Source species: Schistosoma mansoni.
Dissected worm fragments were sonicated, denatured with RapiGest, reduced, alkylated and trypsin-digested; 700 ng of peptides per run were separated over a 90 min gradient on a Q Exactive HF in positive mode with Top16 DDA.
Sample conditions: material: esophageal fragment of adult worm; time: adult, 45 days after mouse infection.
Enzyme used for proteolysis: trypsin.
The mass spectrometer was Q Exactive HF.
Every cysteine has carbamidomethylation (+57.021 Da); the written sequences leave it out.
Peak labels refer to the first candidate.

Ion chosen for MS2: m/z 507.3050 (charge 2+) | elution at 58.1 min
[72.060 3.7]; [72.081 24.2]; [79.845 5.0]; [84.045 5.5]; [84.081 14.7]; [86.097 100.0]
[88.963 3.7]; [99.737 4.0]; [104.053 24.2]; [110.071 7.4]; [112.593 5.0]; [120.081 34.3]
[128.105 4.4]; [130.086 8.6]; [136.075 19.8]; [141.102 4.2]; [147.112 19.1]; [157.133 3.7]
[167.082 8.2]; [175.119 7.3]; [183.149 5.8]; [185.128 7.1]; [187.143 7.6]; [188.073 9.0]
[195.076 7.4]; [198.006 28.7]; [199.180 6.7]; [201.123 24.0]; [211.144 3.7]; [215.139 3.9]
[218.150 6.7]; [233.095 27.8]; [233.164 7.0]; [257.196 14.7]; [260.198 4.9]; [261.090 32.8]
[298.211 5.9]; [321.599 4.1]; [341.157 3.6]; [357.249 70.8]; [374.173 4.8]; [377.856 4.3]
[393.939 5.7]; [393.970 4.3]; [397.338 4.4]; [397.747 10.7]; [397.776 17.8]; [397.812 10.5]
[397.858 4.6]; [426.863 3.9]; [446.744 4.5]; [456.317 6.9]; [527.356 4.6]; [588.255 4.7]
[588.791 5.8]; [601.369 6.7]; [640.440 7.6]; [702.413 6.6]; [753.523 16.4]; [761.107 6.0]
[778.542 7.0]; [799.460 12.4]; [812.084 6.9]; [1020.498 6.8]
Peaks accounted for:
y1 +K: 147.112
y2 +L: 260.198
y3 +P: 357.249
y4 +V: 456.317
y5 +A: 527.356
y6 +L: 640.440
y7 +I: 753.523
b2 +ME: 261.090
b3 +I: 374.173
y1-17: 130.086
a2: 233.095
internal-LA-28: 157.133
internal-PL-28: 183.149
internal-LA: 185.128
internal-PL: 211.144
internal-ILA: 298.211
immonium V: 72.081
immonium E-18: 84.045
immonium K-17: 84.081
immonium L/I: 86.097
immonium M: 104.053
Match: MEILAVPLK (0.99)
Modifications: none | Formula: C47H84N10O12S | Precursor error: -3.6 ppm | Cleavages seen: 7 of 8 | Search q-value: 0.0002 | Protein match: TIP120 domain-containing protein (A0A5K4FDT4) | Species: Schistosoma mansoni | Measured neutral mass: 1012.595 Da | Order not fixed by the main ion series: M1-E2